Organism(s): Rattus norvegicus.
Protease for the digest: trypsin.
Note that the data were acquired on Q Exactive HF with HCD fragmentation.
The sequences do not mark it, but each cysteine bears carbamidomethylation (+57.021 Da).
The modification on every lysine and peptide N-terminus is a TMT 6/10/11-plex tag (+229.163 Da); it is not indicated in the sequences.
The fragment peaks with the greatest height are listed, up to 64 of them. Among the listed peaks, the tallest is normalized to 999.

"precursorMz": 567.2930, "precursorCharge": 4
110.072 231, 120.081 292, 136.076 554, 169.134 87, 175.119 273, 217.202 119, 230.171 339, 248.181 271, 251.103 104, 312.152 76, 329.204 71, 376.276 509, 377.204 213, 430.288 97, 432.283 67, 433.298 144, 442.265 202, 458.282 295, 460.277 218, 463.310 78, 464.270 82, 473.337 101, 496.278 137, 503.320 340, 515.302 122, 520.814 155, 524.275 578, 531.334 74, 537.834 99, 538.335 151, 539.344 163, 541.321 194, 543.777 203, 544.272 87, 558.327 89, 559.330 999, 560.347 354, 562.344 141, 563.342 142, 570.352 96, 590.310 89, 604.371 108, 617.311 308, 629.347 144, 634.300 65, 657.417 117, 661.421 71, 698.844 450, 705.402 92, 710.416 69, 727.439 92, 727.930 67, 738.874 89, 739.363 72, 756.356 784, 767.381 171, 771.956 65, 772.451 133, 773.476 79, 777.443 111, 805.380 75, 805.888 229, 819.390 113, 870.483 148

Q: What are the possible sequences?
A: LDTPVDYFYRPETQHR (confidence 99%)

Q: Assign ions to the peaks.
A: immonium H 110.072, immonium F 120.081, immonium Y 136.076, y1 175.119, whole tag 230.171, a2 430.288, b2 458.282, a3 531.334, b3-18 541.321, y8^2+ 543.777, b3 559.330, y9^2+ 617.311, y10^2+ 698.844, y11^2+ 756.356, y6 767.381, y12^2+ 805.888, b6 870.483

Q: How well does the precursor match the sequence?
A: The calculated m/z comes out at 567.2918, for an error of +2.1 ppm.

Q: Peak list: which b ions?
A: b2, b3 and b6.

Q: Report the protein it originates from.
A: General transcription factor 3C polypeptide 5 (Gtf3c5, A1L1K6), residues 176 to 191.